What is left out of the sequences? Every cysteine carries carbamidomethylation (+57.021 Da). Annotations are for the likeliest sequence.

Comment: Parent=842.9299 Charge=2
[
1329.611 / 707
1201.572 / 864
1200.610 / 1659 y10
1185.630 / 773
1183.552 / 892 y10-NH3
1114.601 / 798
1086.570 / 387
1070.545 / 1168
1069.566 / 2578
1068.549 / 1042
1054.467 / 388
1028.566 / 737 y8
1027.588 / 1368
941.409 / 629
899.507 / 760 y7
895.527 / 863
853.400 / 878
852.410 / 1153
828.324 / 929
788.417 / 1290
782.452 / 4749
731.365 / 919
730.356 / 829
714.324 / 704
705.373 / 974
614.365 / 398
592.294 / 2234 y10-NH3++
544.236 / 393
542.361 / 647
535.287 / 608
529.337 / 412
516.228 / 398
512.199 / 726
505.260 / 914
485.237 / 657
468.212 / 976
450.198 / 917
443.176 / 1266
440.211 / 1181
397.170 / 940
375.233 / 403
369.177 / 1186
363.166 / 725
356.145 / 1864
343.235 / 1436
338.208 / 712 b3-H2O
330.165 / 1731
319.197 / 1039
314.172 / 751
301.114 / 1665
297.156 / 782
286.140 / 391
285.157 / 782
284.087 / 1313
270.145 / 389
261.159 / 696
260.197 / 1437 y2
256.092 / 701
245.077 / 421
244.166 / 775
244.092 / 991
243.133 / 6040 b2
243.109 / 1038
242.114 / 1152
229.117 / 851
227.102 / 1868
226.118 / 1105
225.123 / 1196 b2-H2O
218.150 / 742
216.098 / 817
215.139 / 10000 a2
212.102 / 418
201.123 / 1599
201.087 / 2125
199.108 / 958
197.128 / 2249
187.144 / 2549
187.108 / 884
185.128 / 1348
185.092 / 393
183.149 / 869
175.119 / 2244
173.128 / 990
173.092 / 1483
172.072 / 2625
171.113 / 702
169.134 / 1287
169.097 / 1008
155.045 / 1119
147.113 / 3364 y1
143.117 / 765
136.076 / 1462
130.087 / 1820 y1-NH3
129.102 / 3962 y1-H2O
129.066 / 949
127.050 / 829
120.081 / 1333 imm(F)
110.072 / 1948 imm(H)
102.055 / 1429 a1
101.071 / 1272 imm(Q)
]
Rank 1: EILEGDEFNHQLLK [90%]
Theoretical neutral mass: 1683.8468 Da
Intensity explained: 31%
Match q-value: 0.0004
From protein: asparaginase (NCU03768, V5ILF4)
Protein's organism: Neurospora crassa
Order not shown by the fragments: E1-I2, L3-E4, G5-D6, F8-L12

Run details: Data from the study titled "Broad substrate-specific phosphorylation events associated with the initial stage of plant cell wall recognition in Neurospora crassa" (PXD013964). Sample source (organism): Neurospora crassa. Sample conditions: strain: FGSC 2489; genotype: wild type; medium: Vogel's salts, pre-grown on 2% sucrose; treatment: glucomannodextrins; dose: 2 mM; time: 2 minute. The digesting enzyme was trypsin. Which instrument? Q Exactive.